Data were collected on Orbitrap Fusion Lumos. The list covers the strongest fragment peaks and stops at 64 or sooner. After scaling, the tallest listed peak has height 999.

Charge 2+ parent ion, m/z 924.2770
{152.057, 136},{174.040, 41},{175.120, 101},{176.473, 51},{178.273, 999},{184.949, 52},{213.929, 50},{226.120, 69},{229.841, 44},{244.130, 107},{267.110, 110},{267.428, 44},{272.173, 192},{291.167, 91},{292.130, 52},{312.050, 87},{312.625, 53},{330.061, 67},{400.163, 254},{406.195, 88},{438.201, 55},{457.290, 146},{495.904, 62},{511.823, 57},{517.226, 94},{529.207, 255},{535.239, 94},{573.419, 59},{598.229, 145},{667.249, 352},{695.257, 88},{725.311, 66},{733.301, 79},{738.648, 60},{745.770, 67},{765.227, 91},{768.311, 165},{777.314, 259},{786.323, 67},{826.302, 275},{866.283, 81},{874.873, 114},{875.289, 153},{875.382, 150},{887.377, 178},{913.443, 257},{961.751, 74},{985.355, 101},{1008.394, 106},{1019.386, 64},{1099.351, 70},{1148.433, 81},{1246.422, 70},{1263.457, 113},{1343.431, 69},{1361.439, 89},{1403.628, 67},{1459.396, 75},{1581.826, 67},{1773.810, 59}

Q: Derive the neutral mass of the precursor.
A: Neutral mass = 2 × (m/z − 1.00728) = 1846.539 Da.

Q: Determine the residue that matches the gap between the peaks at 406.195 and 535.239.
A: The observed gap, 129.044, agrees with the residue mass of glutamate (E), 129.043.

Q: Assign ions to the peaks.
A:
y3	291.167
b3	400.163
y4	406.195
y5-H2O	517.226
b4	529.207
y5	535.239
b5-H3PO4	598.229
y7-H3PO4	733.301
b6-H3PO4	765.227
parent-H3PO4 2+	875.289
y9-H3PO4	887.377
y9	985.355

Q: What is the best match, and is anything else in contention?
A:
1. FDHES(+79.97)S(+79.97)PGT(+79.97)DEDKSG, very high